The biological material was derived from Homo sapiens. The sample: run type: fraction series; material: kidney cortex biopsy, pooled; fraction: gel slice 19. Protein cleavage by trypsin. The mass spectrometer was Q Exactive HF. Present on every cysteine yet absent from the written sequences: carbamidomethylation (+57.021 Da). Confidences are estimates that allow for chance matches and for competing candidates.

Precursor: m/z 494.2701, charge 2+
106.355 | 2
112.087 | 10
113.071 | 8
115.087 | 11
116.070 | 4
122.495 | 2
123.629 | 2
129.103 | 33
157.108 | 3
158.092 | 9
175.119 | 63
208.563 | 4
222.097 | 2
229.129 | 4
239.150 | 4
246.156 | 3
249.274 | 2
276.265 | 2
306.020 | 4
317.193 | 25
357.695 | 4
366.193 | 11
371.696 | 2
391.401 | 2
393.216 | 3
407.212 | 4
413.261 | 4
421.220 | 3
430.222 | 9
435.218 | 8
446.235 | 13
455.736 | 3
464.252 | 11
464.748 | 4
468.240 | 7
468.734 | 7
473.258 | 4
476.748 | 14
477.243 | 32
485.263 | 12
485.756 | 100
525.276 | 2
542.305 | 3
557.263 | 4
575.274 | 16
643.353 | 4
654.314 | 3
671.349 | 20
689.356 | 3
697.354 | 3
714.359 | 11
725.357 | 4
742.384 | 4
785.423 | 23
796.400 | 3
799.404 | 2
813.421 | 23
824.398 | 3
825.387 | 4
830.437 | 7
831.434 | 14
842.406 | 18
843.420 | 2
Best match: KQREEAAR
Probability: 99%
Mods: none
Explained intensity: 66%
Bonds covered: 7 of 7
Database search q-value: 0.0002
Precursor neutral mass: 986.526 Da
Stretches of unproven order: none
Ion assignments: prec-NH3++ (485.76) | y1+ (175.12) | y3+ (317.19) | b7+ (813.42) | a7+ (785.42) | b5+ (671.35) | y7-NH3+ (842.41) | y5+ (575.27) | y4+ (446.24) | prec-H2O++ (485.26) | y6++ (366.19) | y6-NH3+ (714.36) | immonium R-NH3 (112.09) | y7++ (430.22) | y1-NH3+ (158.09) | b6+ (742.38) | y2-NH3+ (229.13) | b2-H2O+ (239.15) | b7++ (407.21) | b6-NH3+ (725.36) | y5-H2O+ (557.26) | a5+ (643.35) | b3+ (413.26) | y2+ (246.16) | y1-H2O+ (157.11) | b5-NH3+ (654.31) | b4+ (542.31) | b7-NH3+ (796.40) | y7-H2O++ (421.22) | b6++ (371.70) | b4-NH3+ (525.28)